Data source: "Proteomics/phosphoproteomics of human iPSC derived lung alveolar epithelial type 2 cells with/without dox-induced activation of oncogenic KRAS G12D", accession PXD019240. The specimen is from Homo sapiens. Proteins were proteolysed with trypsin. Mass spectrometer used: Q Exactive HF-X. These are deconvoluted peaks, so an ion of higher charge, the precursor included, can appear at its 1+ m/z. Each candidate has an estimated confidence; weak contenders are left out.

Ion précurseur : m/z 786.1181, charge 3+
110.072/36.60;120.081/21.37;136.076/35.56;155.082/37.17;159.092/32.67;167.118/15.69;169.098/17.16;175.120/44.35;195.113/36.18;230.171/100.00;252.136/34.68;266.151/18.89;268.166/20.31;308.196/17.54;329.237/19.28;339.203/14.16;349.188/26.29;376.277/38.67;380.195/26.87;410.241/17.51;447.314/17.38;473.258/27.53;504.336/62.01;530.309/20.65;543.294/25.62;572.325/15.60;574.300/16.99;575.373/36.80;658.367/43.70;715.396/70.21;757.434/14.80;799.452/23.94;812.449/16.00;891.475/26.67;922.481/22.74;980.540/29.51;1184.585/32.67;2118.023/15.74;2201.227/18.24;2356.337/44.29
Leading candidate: [TMT6plex]-QDVLNWLNEEK[TMT6plex]IIQR - 90%
Modified residues: a TMT 6/10/11-plex tag on the N-terminus and a TMT 6/10/11-plex tag on K11; Chemical formula: C100[13C]8H176N26[15N]2O30; Precursor mass error: +0.4 ppm; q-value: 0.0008; From protein: Serine/threonine-protein phosphatase 6 regulatory subunit 3 (PPP6R3, Q5H9R7); Organism: Homo sapiens; Neutral mass: 2355.332 Da
Labelled peaks:
mz,ion
230.171,whole tag
175.120,y1
2356.337,prec
159.092,immonium W
473.258,b2
799.452,b5
572.325,b3